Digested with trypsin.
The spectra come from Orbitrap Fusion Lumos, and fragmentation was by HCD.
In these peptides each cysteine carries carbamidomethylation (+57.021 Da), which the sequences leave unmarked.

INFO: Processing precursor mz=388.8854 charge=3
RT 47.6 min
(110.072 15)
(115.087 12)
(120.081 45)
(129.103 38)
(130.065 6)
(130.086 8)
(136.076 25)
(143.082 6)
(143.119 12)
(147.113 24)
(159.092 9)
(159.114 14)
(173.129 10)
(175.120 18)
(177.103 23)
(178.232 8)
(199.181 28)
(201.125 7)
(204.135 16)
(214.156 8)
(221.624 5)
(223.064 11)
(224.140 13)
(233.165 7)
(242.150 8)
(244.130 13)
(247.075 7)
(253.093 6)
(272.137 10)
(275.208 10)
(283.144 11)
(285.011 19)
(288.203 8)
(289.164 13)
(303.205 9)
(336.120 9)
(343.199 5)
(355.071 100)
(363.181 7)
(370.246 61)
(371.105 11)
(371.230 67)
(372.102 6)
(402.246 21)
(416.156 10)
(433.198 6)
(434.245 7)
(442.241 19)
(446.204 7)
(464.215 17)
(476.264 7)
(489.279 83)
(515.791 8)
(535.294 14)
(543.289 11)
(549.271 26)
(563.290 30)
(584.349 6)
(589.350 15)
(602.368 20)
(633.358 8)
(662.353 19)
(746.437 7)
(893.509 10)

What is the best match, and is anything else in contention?
KDGYVLSLNR 99%

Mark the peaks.
136.076 immonium Y; 175.120 y1; 244.130 b2; 272.137 y2-NH3; 283.144 b3-H2O; 289.164 y2; 336.120 int(DGY); 402.246 y3; 446.204 b4-H2O; 464.215 b4; 489.279 y4; 535.294 a5; 563.290 b5; 584.349 y5-H2O; 602.368 y5